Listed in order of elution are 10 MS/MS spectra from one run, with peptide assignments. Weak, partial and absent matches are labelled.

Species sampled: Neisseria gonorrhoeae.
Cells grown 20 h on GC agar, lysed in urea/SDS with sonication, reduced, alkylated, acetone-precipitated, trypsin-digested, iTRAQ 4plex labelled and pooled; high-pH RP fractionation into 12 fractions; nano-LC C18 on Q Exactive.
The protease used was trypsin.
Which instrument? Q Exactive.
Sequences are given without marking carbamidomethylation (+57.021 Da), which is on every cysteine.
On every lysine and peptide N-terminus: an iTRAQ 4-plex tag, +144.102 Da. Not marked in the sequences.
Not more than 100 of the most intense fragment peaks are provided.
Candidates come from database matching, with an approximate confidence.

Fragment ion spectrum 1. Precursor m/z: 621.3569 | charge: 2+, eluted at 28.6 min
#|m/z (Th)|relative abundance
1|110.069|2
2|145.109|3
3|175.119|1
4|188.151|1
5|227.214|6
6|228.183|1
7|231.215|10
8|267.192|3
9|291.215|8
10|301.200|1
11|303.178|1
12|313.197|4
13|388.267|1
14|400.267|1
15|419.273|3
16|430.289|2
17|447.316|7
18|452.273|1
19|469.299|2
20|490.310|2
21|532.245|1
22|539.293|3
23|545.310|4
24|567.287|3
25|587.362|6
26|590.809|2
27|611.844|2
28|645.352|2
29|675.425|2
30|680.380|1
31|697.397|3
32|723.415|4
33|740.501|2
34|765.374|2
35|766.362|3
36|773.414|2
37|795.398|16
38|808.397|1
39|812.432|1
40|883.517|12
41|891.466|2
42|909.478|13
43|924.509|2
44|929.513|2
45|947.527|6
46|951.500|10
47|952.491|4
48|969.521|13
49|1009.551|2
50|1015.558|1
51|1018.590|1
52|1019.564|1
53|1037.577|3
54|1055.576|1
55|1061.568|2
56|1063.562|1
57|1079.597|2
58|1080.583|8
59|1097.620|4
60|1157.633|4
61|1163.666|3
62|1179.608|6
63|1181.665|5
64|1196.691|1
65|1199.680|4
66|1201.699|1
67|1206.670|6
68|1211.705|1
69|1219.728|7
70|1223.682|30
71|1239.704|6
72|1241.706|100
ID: unassigned

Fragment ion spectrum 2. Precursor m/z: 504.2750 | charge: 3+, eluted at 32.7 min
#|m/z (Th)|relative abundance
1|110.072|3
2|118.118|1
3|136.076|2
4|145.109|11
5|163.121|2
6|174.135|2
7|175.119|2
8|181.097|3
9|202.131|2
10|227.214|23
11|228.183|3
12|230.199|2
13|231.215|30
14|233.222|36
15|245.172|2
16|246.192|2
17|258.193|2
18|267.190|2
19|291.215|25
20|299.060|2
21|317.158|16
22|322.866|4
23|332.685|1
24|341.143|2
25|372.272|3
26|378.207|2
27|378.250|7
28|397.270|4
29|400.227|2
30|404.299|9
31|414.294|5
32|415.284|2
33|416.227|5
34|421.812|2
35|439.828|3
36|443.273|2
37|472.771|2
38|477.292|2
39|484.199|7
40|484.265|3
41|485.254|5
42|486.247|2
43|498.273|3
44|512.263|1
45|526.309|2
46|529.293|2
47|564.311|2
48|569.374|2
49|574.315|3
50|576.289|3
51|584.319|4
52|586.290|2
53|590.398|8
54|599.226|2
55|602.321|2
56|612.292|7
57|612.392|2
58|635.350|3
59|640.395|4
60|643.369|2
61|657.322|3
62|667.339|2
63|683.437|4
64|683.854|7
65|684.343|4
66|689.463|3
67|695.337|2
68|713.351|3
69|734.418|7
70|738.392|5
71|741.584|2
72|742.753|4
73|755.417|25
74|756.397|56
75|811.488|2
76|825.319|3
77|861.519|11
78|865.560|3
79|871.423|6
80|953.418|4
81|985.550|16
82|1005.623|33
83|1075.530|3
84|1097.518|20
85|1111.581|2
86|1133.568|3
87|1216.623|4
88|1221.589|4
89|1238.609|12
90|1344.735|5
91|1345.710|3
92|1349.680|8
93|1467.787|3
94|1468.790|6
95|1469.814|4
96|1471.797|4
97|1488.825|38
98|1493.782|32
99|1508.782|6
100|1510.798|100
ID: LRPEDVAGESK and a sodium ion in place of a proton (+21.982 Da), position not fixed by the fragments
Conf.: fairly high, 90%
Fragment matches:
ion	m/z
intact tag	145.109
a1+	230.199
b1+	258.193
y1+	291.215
b5++	378.207
y2+	378.250
b2-NH3+	397.270
b2+	414.294
parent-H2O+++	498.273
y4+	586.290
a4+	612.392
b4+	640.395
y5+	657.322
b5-NH3+	738.392
b5+	755.417
y6+	756.397
y7+	871.423
y9+	1097.518
b9+	1133.568
parent+	1510.798

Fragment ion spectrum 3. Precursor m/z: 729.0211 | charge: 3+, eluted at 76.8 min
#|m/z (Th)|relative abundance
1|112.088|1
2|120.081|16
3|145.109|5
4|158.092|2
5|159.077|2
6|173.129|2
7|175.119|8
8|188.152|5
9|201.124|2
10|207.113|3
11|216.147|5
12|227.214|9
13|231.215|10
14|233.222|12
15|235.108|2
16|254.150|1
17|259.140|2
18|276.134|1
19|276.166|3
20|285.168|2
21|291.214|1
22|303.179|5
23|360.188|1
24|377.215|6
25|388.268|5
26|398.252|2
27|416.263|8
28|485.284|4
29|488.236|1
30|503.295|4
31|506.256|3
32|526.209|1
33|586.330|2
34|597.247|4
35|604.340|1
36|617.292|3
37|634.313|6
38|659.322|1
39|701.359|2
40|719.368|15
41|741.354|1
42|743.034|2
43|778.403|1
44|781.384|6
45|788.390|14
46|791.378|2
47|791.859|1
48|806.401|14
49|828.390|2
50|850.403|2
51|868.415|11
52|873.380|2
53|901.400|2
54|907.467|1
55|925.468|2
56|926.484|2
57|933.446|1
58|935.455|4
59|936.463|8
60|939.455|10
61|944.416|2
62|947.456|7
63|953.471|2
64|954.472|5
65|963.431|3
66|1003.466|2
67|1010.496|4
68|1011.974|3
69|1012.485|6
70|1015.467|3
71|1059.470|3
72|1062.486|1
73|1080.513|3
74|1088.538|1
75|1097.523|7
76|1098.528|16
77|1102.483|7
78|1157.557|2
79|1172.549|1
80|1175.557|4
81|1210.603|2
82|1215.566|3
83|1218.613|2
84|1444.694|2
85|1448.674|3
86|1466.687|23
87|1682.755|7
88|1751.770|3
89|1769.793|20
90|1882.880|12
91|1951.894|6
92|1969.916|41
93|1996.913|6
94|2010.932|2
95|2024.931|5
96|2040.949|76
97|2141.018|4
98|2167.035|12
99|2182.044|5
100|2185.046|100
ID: ASLSTDSFISAASFQETTR with a sodium ion in place of a proton (+21.982 Da) (unlocalised)
Conf.: fairly high, 90%
Fragment matches:
ion	m/z
imm R-NH3	112.088
imm F	120.081
intact tag	145.109
y1-NH3+	158.092
y1+	175.119
a1+	188.152
b1+	216.147
y2-NH3+	259.140
y2+	276.166
b2-H2O+	285.168
b2+	303.179
y3-NH3+	360.188
y3+	377.215
a3+	388.268
b3-H2O+	398.252
b3+	416.263
b4-H2O+	485.284
b4+	503.295
y4+	506.256
b5-H2O+	586.330
b5+	604.340
y5-NH3+	617.292
y5+	634.313
b6+	741.354
y6+	781.384
b7+	828.390
y7-H2O+	850.403
y7+	868.415
y8+	939.455
y9+	1010.496
b9+	1088.538
y10+	1097.523
b10-H2O+	1157.557
b10+	1175.557
y11+	1210.603
y13+	1444.694
y15+	1682.755
y16-H2O+	1751.770
y16+	1769.793
y17+	1882.880
y18-H2O+	1951.894
y18+	1969.916
b18+	2010.932
parent+	2185.046

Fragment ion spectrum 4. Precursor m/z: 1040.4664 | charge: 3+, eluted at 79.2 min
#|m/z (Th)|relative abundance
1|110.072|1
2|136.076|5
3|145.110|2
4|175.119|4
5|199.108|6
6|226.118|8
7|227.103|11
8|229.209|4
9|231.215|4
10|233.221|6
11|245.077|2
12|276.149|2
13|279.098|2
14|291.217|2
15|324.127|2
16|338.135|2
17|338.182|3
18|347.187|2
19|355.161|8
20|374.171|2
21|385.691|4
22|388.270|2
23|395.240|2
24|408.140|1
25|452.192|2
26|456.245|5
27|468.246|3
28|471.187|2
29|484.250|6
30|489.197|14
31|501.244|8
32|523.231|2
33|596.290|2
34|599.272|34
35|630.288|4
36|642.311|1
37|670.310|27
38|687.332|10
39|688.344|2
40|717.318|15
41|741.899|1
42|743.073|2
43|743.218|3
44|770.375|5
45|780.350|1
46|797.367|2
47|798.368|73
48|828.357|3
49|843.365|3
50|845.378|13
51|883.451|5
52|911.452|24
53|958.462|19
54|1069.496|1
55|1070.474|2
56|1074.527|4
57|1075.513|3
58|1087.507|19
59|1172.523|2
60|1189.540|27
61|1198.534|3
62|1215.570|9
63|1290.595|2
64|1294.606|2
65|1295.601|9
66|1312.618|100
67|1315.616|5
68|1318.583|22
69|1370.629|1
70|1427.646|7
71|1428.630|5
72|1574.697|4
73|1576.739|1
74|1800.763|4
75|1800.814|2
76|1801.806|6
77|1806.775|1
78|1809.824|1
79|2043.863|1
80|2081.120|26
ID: MAHDAQIYDEPEFDPQELQSEYYR picked at isotope +1
Conf.: high, 99%
Bond coverage: 20 of 23
Fragment matches:
ion	m/z
imm H	110.072
imm Y	136.076
intact tag	145.110
y1+	175.119
int. EP-CO	199.108
int. PQ	226.118
int. EP	227.103
int. DE	245.077
b1+	276.149
int. YD	279.098
int. AHD	324.127
y2+	338.182
b2+	347.187
int. PQE	355.161
int. PEF	374.171
int. YDE	408.140
int. HDAQ	452.192
int. PQEL	468.246
b3+	484.250
int. PEFD	489.197
y3+	501.244
b4+	599.272
y4+	630.288
a5+	642.311
b5+	670.310
y5+	717.318
a6+	770.375
b6-H2O+	780.350
b6+	798.368
y6-NH3+	828.357
y6+	845.378
a7+	883.451
b7+	911.452
y7+	958.462
y8-H2O+	1069.496
y8-NH3+	1070.474
y8+	1087.507
b9-NH3+	1172.523
b9+	1189.540
y9-NH3+	1198.534
y9+	1215.570
a10+	1290.595
y10-H2O+	1294.606
y10-NH3+	1295.601
y10+	1312.618
b10+	1318.583
y11+	1427.646
y14+	1800.814
y14+ M+1	1801.806
b14+	1806.775

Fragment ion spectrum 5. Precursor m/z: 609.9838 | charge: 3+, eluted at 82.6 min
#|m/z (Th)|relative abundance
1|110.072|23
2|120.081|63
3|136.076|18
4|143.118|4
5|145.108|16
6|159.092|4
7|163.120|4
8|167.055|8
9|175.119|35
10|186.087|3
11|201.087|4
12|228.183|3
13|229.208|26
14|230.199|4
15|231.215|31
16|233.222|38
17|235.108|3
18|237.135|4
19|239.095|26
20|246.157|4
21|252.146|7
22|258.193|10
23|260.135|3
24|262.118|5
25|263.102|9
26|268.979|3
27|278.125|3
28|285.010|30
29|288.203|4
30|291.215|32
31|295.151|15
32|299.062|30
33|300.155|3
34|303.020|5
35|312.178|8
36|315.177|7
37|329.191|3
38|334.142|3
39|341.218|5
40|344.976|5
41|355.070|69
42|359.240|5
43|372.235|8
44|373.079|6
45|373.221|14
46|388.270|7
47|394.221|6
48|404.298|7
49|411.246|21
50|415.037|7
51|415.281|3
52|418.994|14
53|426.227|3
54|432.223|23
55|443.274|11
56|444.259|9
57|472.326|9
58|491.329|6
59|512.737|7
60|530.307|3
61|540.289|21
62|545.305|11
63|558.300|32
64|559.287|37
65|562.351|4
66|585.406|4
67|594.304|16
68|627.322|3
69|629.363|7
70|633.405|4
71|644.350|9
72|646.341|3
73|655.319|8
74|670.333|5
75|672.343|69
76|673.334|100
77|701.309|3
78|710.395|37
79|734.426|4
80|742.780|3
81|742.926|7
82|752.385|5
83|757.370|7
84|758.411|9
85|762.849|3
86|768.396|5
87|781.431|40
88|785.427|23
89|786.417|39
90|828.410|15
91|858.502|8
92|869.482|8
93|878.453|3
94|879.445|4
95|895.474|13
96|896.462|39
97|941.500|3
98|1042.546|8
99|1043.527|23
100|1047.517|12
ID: LNADNIFN(deam)AVAEVHR
Conf.: fairly high, 95%
Bond coverage: 13 of 14
Fragment matches:
ion	m/z
imm H	110.072
imm F	120.081
intact tag	145.108
y1+	175.119
a1+	230.199
b1+	258.193
y2-NH3+	295.151
int. VAE	300.155
y2+	312.178
int. FN(deam)A	334.142
b2+	372.235
y3-NH3+	394.221
y3+	411.246
a3+	415.281
b3+	443.274
a4+	530.307
y4+	540.289
b4+	558.300
y5-NH3+	594.304
y11-NH3++	627.322
a5+	644.350
b5-NH3+	655.319
b5+	672.343
y6+	710.395
b6-NH3+	768.396
y7+	781.431
b6+	785.427
y8-H2O+	878.453
y8+	896.462
y9+	1043.527
b8+	1047.517

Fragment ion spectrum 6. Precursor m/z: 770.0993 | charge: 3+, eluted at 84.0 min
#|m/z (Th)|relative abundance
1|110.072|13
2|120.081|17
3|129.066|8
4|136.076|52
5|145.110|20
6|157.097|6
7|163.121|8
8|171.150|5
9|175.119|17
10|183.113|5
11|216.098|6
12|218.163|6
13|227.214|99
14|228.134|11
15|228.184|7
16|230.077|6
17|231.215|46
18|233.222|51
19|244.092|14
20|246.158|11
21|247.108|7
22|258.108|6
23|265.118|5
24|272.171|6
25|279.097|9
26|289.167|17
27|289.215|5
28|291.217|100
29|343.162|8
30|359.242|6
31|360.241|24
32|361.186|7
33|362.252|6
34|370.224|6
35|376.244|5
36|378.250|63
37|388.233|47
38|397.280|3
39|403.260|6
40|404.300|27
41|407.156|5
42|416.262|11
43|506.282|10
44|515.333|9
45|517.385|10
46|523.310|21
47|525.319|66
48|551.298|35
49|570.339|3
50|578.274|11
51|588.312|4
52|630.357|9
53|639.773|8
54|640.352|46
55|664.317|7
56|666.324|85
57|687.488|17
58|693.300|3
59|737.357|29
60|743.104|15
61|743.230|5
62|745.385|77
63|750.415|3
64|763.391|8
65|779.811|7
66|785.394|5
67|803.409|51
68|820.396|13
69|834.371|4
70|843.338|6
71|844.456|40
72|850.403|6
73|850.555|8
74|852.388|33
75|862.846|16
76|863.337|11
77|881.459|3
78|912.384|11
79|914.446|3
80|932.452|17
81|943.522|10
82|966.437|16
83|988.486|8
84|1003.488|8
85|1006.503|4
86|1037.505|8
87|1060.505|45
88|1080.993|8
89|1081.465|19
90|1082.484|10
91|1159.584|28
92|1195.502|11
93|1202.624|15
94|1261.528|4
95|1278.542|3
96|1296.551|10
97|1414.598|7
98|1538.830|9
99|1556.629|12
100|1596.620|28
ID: TLGVDDVVQGNNTYGLLLK picked at isotope +1
Conf.: fairly high, 95%
Bond coverage: 13 of 18
Fragment matches:
ion	m/z
imm Y	136.076
intact tag	145.110
a1+	218.163
b1+	246.158
y1+	291.217
b2+	359.242
int. GLLL	397.280
y2+	404.300
b3+	416.262
b4+	515.333
y3+	517.385
b5+	630.357
y5+	687.488
b6+	745.385
b7+	844.456
y6+	850.555
b8+	943.522

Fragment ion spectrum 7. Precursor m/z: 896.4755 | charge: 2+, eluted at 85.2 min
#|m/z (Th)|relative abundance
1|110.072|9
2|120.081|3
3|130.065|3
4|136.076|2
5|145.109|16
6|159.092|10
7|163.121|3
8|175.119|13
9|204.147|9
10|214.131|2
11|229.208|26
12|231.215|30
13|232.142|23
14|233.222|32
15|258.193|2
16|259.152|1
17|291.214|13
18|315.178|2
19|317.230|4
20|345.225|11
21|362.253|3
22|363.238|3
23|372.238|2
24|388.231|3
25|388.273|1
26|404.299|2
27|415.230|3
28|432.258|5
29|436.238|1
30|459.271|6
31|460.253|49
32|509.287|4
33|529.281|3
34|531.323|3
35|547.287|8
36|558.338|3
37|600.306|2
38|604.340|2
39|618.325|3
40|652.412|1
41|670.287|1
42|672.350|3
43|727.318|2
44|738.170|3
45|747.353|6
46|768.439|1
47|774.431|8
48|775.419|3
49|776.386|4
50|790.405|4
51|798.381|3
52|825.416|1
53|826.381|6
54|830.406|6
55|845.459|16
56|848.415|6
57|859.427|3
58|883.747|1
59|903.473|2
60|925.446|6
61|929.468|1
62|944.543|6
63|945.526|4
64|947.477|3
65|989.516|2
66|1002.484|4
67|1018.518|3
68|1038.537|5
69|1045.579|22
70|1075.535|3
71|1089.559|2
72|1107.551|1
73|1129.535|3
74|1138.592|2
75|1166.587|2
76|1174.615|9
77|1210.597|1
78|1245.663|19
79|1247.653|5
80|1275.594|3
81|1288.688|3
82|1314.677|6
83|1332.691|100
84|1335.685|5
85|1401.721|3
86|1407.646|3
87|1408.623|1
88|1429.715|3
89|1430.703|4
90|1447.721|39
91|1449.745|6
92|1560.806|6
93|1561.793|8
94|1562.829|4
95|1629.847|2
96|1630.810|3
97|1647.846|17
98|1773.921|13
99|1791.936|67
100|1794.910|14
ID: SLN(deam)SAETVAGWVGSIR
Conf.: high, 99%
Bond coverage: 13 of 15
Fragment matches:
ion	m/z
intact tag	145.109
imm W	159.092
y1+	175.119
a1+	204.147
b1+	232.142
a2+	317.230
b2+	345.225
y4-NH3+	415.230
y4+	432.258
b3+	460.253
b4-H2O+	529.281
y5+	531.323
b4+	547.287
b5-H2O+	600.306
b5+	618.325
b6+	747.353
y7+	774.431
b7-H2O+	830.406
y8+	845.459
b7+	848.415
b8-H2O+	929.468
y9+	944.543
b8+	947.477
b9+	1018.518
y10+	1045.579
b10+	1075.535
y11+	1174.615
y12+	1245.663
y13-H2O+	1314.677
y13+	1332.691
y14-H2O+	1429.715
y14-NH3+	1430.703
y14+	1447.721
y15+	1560.806
parent+	1791.936

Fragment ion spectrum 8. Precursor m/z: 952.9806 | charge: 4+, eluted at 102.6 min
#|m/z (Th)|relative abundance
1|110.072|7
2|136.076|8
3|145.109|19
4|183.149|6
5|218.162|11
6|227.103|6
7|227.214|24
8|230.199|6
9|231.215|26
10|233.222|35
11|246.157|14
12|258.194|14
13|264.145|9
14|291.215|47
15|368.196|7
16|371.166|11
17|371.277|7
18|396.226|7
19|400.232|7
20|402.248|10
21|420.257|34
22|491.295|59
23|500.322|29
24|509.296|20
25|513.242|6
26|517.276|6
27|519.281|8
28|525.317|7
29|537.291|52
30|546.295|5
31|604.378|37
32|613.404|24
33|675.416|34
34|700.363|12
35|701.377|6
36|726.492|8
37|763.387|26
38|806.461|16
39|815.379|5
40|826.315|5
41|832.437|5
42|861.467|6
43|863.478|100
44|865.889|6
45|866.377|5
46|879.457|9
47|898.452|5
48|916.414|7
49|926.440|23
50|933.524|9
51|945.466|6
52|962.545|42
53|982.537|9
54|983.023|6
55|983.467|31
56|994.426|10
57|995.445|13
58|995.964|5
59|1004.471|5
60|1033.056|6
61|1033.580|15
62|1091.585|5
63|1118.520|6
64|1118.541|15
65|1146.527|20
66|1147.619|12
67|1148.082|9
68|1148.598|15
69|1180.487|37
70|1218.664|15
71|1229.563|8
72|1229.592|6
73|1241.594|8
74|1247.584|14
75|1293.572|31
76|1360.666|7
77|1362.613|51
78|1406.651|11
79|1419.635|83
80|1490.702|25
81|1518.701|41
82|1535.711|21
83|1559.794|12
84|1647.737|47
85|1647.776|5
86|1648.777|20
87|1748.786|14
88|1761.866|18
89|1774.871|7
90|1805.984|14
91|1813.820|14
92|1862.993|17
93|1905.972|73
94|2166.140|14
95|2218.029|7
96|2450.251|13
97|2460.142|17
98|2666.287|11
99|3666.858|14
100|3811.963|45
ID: TPGHPEYGYTDGVETTTGP(ox)LGQGIANAVGMALAEK picked at isotope +2
Conf.: high, 99%
Bond coverage: 23 of 34
Fragment matches:
ion	m/z
imm H	110.072
imm Y	136.076
intact tag	145.109
a1+	218.162
int. PE	227.103
b1+	246.157
y1+	291.215
b3+	400.232
y2-H2O+	402.248
y2+	420.257
y3+	491.295
a4+	509.296
b4-H2O+	519.281
b4+	537.291
y4+	604.378
y5+	675.416
b6+	763.387
y6+	806.461
y7+	863.478
b15-H2O++	865.889
b16-H2O++	916.414
y8+	962.545
b8+	983.467
b18-H2O++	995.445
y9+	1033.580
a9+	1118.541
b9+	1146.527
y10+	1147.619
y11+	1218.664
b10-H2O+	1229.563
b10+	1247.584
b11+	1362.613
b12+	1419.635
a13+	1490.702
b13+	1518.701
b14+	1647.737
b15+	1748.786

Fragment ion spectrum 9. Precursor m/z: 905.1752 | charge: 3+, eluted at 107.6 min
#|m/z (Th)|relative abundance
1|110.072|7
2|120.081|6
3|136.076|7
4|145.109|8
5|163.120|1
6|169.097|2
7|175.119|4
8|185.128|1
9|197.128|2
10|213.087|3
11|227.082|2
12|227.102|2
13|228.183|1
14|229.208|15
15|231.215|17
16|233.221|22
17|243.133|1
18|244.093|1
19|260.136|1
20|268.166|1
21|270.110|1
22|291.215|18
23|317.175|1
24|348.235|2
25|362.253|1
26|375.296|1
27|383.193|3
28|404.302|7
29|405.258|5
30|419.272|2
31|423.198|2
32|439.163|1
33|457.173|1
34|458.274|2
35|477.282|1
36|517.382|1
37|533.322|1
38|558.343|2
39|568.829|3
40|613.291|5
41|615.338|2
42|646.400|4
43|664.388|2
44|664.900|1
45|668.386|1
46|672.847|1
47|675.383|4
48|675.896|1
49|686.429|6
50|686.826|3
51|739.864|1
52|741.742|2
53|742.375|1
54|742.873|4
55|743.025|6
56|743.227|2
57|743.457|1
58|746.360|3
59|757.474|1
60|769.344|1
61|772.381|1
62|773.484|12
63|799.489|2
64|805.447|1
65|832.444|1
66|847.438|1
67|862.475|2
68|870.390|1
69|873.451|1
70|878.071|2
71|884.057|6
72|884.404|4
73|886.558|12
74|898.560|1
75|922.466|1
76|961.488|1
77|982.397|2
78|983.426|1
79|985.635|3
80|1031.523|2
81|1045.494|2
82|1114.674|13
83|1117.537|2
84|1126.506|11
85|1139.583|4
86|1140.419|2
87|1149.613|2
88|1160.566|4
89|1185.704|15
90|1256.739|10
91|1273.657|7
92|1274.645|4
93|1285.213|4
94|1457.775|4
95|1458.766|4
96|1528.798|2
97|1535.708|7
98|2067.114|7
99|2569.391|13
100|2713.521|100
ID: KLGGEIVEAAAILEFTDLQGGK plus a sodium ion in place of a proton (+21.982 Da), site not determined
Conf.: fairly high, 90%
Fragment matches:
ion	m/z
imm F	120.081
intact tag	145.109
int. GGE	244.093
y1+	291.215
y2+	348.235
y3+	405.258
y4+	533.322
y5+	646.400
b11++	664.388
b5+	773.484
b6+	886.558
b7+	985.635
y8+	1031.523
b8+	1114.674
y9+	1160.566
b9+	1185.704
b10+	1256.739
y10+	1273.657
y12+	1457.775
y12+ M+1	1458.766
y13+	1528.798
parent+	2713.521

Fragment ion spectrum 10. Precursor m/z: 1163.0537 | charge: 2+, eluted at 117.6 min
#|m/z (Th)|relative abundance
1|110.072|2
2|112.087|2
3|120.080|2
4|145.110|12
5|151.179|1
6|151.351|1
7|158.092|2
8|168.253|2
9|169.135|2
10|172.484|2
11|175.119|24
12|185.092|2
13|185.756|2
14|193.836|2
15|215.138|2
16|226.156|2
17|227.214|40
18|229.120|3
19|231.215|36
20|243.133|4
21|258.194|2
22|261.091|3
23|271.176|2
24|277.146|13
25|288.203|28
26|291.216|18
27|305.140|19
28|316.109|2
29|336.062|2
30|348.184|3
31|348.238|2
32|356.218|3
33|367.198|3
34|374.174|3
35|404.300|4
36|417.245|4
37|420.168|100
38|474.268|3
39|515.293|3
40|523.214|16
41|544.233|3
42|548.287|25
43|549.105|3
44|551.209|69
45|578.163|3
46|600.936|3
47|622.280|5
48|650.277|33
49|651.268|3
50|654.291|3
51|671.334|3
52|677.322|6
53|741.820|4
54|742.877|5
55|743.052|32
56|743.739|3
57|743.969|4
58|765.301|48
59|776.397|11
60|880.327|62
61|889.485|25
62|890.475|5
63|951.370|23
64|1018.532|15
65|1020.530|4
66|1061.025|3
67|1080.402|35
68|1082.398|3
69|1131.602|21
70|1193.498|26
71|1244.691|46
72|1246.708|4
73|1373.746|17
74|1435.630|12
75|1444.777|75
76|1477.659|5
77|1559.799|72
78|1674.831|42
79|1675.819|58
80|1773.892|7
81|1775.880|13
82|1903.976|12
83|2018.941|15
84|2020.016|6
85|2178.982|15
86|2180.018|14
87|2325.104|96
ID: CDMVDDAELLELVEMEIR picked at isotope +1
Conf.: high, 99%
Bond coverage: 17 of 17
Fragment matches:
ion	m/z
imm R-NH3	112.087
intact tag	145.110
y1-NH3+	158.092
y1+	175.119
int. EL-CO	215.138
int. VE	229.120
int. EL	243.133
int. EM	261.091
y2-NH3+	271.176
a1+	277.146
y2+	288.203
b1+	305.140
int. ELL	356.218
int. MEI	374.174
y3+	417.245
b2+	420.168
a3+	523.214
y4+	548.287
b3+	551.209
a4+	622.280
b4+	650.277
y5+	677.322
b5+	765.301
y6+	776.397
b6+	880.327
y7+	889.485
b7+	951.370
y8+	1018.532
b8+	1080.402
y9+	1131.602
b9+	1193.498
y10+	1244.691
y11+	1373.746
b11+	1435.630
y12+	1444.777
y13+	1559.799
y14+	1674.831
y15+	1773.892